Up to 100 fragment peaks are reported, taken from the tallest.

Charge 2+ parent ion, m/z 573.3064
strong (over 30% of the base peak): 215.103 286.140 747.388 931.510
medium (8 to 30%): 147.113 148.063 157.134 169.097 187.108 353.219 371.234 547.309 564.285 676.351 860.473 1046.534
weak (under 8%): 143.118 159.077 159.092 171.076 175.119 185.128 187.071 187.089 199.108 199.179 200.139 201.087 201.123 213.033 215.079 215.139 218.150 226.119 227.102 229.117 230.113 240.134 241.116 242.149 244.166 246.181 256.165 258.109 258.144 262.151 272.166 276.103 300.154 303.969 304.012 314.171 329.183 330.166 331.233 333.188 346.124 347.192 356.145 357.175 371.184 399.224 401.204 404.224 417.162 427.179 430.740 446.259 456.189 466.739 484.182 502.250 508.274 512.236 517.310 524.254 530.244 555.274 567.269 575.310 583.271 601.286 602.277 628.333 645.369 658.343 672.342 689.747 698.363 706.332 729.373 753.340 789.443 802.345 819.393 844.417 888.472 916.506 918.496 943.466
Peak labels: 147.113 = y1, 218.150 = y2, 331.233 = y3, 446.259 = y4, 547.309 = y5, 676.351 = y6, 747.388 = y7, 860.473 = y8, 430.740 = y8^2+, 931.510 = y9, 1046.534 = y10, 215.103 = b2, 286.140 = b3, 399.224 = b4, 200.139 = y2-H2O, 201.123 = y2-NH3, 658.343 = y6-H2O, 330.166 = y6-NH3^2+, 729.373 = y7-H2O, 187.108 = a2, 258.144 = a3, 157.134 = internal-AI-CO, 159.077 = internal-DA-CO, 185.128 = internal-AI, 187.071 = internal-DA, 201.087 = internal-AE, 229.117 = internal-DL, 256.165 = internal-AIA, 300.154 = internal-DAI, 314.171 = internal-IAE, 346.124 = internal-ETD, 401.204 = internal-TDLA, 417.162 = internal-AETD
Proposed sequence: VDAIAETDLAK
Conf.: 0.99
Mods: none; Intensity explained: 66%; Bonds covered: 10 of 10; Organism: Bos taurus

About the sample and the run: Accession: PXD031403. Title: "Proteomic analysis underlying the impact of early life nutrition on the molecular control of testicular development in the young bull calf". In terms of species, the sample is from Bos taurus. Recorded for this sample: material: testes parenchyma. Digestion of the proteins employed trypsin. Run on Q Exactive, fragmented with HCD.